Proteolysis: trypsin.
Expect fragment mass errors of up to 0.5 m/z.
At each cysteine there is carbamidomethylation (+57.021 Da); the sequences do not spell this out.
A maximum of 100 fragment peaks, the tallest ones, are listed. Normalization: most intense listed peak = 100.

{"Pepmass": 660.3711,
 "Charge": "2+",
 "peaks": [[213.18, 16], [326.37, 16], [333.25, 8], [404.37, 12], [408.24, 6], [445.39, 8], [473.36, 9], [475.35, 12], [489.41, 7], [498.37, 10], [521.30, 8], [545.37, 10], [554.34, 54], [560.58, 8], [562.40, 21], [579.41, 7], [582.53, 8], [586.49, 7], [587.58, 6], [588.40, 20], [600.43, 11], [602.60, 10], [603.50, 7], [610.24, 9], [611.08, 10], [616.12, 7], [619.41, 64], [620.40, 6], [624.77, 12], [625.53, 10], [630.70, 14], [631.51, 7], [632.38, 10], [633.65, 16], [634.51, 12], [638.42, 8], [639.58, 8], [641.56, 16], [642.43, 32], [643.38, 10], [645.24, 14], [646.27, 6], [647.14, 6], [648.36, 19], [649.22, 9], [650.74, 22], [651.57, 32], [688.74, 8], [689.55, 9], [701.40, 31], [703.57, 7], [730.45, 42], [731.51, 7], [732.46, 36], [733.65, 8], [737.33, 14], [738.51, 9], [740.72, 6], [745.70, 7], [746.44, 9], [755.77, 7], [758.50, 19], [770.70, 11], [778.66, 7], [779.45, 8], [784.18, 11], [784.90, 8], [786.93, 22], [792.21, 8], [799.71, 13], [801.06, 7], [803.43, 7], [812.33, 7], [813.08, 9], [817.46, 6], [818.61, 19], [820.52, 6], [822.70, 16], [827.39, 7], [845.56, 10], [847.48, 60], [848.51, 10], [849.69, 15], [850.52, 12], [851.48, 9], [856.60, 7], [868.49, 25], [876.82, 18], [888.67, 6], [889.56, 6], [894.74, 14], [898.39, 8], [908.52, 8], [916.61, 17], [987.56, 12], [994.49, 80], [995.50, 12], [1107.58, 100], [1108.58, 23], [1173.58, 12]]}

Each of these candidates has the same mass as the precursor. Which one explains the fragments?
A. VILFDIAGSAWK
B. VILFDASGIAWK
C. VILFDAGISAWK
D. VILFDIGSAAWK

Best fit: D
Number of matched b and y ions: 17 for A, 17 for B, 15 for C and 21 for D.

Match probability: 0.99
Assignments: 333.25 y2, 404.37 y3, 475.35 y4, 562.40 y5, 619.41 y6, 732.46 y7, 847.48 y8, 994.49 y9, 1107.58 y10, 554.34 y10(2+), 611.08 y11(2+), 213.18 b2, 326.37 b3, 473.36 b4, 588.40 b5, 701.40 b6, 758.50 b7, 845.56 b8, 916.61 b9, 987.56 b10, 445.39 a4, 888.67 a9, 651.57 precursor-H2O(2+), 620.40 y6 M+1, 733.65 y7 M+1, 848.51 y8 M+1, 995.50 y9 M+1, 1108.58 y10 M+1